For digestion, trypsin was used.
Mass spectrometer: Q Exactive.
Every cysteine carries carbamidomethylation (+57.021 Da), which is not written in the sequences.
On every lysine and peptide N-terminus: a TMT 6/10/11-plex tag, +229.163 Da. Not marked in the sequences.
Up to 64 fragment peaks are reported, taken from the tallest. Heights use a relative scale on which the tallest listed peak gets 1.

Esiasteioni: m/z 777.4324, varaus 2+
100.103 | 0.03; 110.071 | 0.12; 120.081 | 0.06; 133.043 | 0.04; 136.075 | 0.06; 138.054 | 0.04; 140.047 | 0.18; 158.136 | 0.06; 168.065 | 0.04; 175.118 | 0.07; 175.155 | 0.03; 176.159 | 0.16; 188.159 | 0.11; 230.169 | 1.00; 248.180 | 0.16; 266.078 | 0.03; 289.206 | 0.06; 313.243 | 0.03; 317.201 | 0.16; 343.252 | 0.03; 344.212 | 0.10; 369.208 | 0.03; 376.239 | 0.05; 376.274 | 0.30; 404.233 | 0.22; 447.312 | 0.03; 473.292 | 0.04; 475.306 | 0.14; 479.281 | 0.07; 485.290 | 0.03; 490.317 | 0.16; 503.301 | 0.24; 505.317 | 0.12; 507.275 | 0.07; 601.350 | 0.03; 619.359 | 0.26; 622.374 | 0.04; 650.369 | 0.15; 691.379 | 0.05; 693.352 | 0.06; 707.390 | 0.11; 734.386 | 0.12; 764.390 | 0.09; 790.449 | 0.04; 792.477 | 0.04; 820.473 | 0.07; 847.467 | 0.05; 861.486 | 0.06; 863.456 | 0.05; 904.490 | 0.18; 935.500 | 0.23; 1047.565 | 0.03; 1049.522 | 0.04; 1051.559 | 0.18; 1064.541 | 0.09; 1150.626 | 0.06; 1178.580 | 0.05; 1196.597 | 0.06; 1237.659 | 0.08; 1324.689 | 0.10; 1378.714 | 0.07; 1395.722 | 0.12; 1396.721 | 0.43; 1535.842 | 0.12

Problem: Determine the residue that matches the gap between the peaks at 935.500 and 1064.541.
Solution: Measured gap 129.041 versus residue mass 129.043: a match to glutamate (E).

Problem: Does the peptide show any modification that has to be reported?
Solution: Negative.

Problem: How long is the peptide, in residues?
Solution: 10 residues long.

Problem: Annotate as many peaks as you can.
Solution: y1+ 376.274; y2+ 490.317; y3+ 619.359; y4+ 734.386; y5+ 847.467; y6+ 904.490; y7+ 1051.559; y8+ 1150.626; y9+ 1237.659; b1+ 317.201; b2+ 404.233; b3+ 503.301; b4+ 650.369; b5+ 707.390; b6+ 820.473; b7+ 935.500; b8+ 1064.541; b9+ 1178.580; y2-NH3+ 473.292; y3-H2O+ 601.350; b3-H2O+ 485.290; a1+ 289.206; a2+ 376.239; a3+ 475.306; a4+ 622.374; a6+ 792.477; imm F 120.081; whole tag 230.169

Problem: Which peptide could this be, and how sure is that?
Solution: SSVFGLDENK 99%